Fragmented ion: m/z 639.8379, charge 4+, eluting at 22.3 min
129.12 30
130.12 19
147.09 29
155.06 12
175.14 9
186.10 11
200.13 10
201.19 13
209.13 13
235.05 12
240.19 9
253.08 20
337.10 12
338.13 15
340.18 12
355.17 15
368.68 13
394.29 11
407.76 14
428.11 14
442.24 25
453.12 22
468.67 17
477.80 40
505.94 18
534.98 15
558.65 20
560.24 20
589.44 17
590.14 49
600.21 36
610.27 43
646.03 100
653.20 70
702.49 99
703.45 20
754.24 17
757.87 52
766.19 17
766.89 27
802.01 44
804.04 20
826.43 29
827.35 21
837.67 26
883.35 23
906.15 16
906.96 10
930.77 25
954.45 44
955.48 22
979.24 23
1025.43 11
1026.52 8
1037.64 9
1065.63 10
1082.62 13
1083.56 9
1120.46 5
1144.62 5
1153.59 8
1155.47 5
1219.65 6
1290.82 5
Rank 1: LSHDFPGEAAQIAHQKPRPTVEK
Probability correct: 0.99
PTMs: none | Monoisotopic mass: 2555.3245 Da | Precursor error: -0.8 ppm | Explained intensity: 63% | Cleavages seen: 14 of 22 | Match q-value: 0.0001 | Neutral mass: 2555.322 Da
Peaks accounted for:
y1-H2O: 129.12
y1: 147.09
b2: 201.19
b3: 338.13
b8 2+: 442.24
b4: 453.12
b9 2+ or y8 2+: 477.80
y14 3+ or b15 3+: 534.98
y15 3+: 558.65
b5: 600.21
b17 3+ or y10 2+: 610.27
y11 2+: 646.03
y18 3+: 653.20
y12 2+: 702.49
b7: 754.24
y13 2+: 766.89
b15 2+ or y14 2+: 802.01
b22 3+: 804.04
y7: 826.43
y15 2+: 837.67
b8: 883.35
y17 2+: 930.77
y8 or b9: 954.45
y18 2+: 979.24
b10: 1025.43
b10 isotope: 1026.52
y9: 1082.62
y9 isotope: 1083.56
b11: 1153.59
y10: 1219.65
y11: 1290.82

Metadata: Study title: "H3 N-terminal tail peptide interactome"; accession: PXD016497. Sample organism: Xenopus laevis. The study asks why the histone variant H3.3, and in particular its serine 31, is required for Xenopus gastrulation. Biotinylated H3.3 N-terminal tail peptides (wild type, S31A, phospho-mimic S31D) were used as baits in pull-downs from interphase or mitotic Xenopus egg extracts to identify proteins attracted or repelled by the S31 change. Sample conditions: material: egg extract; extract: biotinylated H3.3 N-terminal tail peptide pull-down, streptavidin beads. The digesting enzyme was trypsin. MS/MS on Orbitrap Fusion, fragmentation by HCD. Fragment masses are of low resolution, good to about 0.5 m/z.